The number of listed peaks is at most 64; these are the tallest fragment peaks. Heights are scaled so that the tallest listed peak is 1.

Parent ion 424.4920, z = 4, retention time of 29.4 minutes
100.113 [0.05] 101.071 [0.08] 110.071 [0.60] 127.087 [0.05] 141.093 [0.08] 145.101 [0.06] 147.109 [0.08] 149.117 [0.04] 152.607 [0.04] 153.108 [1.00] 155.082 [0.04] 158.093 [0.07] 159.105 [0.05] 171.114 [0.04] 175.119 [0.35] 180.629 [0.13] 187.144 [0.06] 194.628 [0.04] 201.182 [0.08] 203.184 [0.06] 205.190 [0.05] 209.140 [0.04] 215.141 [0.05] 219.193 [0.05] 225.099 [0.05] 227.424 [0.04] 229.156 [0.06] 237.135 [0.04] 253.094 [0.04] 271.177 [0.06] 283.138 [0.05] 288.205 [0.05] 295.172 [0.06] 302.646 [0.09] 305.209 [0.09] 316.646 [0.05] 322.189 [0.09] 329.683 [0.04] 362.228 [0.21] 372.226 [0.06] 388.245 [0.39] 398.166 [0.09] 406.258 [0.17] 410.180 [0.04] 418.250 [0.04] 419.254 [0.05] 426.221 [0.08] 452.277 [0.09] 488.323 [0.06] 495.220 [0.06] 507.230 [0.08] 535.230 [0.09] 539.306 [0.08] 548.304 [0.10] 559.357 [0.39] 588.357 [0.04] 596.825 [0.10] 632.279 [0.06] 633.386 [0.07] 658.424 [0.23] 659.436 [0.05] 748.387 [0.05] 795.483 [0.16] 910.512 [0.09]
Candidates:
  [iTRAQ8plex]-TPPGQDHVAVTIR: high, 99%
PTMs: an iTRAQ 8-plex tag on the N-terminus
Elemental formula: C67[13C]7H123N22[15N]O22
Neutral mass: 1693.939 Da
Fragment ions:
101.07	immonium Q
110.07	immonium H
158.09	y1-NH3
175.12	y1
271.18	y2-NH3
283.14	internal PGQ
288.21	y2
372.23	y3-NH3
398.17	internal PGQD
406.26	b1
488.32	y4
495.22	internal PPGQD
535.23	internal PGQDH
548.30	y10^2+
559.36	y5
596.83	y11^2+
632.28	internal PPGQDH
658.42	y6
795.48	y7
910.51	y8

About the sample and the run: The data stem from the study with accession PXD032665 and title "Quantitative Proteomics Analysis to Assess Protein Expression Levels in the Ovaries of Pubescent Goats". The sample was obtained from Capra hircus. Recorded for this sample: strain: Anhui white goat; material: ovary; itraq mix: prepubertal and pubertal ovaries. Protease: trypsin. The experiment used Q Exactive HF as its mass spectrometer.